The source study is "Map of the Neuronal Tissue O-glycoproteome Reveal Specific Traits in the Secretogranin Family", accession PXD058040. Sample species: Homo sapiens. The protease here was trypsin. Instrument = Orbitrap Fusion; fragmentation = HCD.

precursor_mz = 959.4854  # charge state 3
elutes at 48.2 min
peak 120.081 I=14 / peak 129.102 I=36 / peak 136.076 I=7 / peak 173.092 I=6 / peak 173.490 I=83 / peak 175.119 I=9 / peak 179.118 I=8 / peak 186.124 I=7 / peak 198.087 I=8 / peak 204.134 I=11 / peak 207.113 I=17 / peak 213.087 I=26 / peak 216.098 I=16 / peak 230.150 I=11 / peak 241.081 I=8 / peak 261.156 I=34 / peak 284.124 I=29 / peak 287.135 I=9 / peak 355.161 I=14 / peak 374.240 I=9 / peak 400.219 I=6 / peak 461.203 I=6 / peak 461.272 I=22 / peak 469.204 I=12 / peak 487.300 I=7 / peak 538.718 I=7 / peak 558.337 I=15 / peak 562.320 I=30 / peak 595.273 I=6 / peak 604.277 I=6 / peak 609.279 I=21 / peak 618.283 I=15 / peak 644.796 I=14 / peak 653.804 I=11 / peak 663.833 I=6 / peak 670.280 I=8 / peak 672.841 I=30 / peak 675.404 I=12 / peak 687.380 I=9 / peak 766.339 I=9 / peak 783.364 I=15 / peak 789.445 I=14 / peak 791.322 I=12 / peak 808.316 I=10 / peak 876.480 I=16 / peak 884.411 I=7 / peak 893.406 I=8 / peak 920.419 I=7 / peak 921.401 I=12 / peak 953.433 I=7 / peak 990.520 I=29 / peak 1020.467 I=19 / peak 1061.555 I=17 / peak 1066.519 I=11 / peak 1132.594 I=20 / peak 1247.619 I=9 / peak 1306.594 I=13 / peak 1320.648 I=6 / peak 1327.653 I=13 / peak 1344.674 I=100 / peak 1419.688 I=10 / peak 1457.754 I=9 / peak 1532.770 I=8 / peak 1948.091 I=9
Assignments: 204.134 y2 +GK, 261.156 y3 +G, 374.240 y4 +I, 461.272 y5 +S, 562.320 y6 +T, 675.404 y7 +I, 789.445 y8 +N, 876.480 y9 +S, 990.520 y10 +N, 1061.555 y11 +A, 1132.594 y12 +A, 1247.619 y13 +D, 1344.674 y14 +P, 672.841 y14²⁺, 1457.754 y15 +L, 230.150 b2 +TK, 920.419 b9, 129.102 y1-H2O, 186.124 y2-H2O, 1327.653 y14-NH3, 663.833 y14-H2O²⁺, 609.279 b12-NH3²⁺, 644.796 b13-NH3²⁺, 173.092 TA internal, 198.087 NT-H2O internal, 213.087 PD internal, 216.098 NT internal, 284.124 PDA internal, 287.135 NTA internal, 355.161 PDAA internal, 400.219 NTAL internal, 469.204 PDAAN internal
Top candidate: TKNGDSGM(+15.99)LVNTALLPDAANSNITSIGGK via the M+1 peak (confidence 90%)
Mods: oxidation on M8
Calculated mass: 2874.4393 Da
Matched intensity: 61%